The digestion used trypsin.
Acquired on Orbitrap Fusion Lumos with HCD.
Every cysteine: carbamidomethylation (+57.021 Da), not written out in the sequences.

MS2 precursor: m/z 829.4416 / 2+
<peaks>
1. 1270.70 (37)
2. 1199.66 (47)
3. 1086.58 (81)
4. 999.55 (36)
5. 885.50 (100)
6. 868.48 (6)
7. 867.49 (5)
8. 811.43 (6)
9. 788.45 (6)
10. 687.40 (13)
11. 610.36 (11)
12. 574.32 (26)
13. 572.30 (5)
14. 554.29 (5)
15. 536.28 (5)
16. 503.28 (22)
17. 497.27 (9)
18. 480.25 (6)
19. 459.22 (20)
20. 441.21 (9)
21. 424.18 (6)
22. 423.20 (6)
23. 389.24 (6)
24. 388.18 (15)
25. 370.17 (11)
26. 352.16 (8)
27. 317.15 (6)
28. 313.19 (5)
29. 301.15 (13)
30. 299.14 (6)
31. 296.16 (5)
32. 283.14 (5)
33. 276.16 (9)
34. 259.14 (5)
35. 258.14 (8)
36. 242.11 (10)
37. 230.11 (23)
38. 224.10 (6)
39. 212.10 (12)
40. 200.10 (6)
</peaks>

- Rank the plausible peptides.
  ASTQALSNPTLANIEK
ID confidence: high, 99%

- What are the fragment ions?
  276.16 y2, 389.24 y3, 503.28 y4, 574.32 y5, 687.40 y6, 788.45 y7, 885.50 y8, 999.55 y9, 1086.58 y10, 1199.66 y11, 1270.70 y12, 388.18 b4, 459.22 b5, 572.30 b6, 258.14 y2-H2O, 867.49 y8-H2O, 868.48 y8-NH3, 242.11 b3-H2O, 370.17 b4-H2O, 441.21 b5-H2O, 554.29 b6-H2O, 200.10 int(QA), 212.10 int(NP), 230.11 int(TQ), 283.14 int(TQA-H2O), 299.14 int(SNP), 301.15 int(TQA), 313.19 int(QAL), 317.15 int(STQ), 497.27 int(PTLAN), 610.36 int(PTLANI)